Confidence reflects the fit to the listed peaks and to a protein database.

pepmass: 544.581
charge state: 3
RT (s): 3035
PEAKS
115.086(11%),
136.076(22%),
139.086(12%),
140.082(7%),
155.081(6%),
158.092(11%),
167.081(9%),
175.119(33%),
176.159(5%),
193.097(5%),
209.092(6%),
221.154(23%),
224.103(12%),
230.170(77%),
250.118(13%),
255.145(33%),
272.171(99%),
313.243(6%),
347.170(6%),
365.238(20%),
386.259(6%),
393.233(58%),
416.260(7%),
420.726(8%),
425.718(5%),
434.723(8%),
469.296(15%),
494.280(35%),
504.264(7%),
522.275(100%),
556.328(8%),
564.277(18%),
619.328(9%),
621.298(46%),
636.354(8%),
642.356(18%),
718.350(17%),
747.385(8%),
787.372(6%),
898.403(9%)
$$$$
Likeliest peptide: [+229.1629]-YEPQS[+79.9663]PGYEPR
Reliability: high, 99%
Competing matches: -
Modified residues: a TMT 6/10/11-plex tag on the N-terminus and phosphorylation on S5 | Monoisotopic mass: 1630.7231 Da | Cleavages seen: 9 of 10 | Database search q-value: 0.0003 | Protein: Zinc finger protein 768 (ZNF768, Q9H5H4) | Taxon: Homo sapiens
Peaks accounted for: 175.119 = y1; 272.171 = y2; 564.277 = y4; 621.298 = y5; 718.350 = y6; 393.233 = b1; 522.275 = b2; 619.328 = b3; 747.385 = b4; 158.092 = y1-NH3; 255.145 = y2-NH3; 787.372 = y7-H3PO4; 504.264 = b2-H2O; 365.238 = a1; 494.280 = a2; 155.081 = internal PG; 136.076 = imm. Y; 230.170 = intact tag

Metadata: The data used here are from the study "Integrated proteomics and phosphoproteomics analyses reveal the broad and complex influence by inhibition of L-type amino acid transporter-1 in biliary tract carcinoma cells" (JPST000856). The sample was taken from Homo sapiens. The sample: strain: KKU-213; material: biliary tract cancer cells; extract: IMAC phosphopeptide enrichment. The proteins had been digested by trypsin. The spectra were recorded on Q Exactive.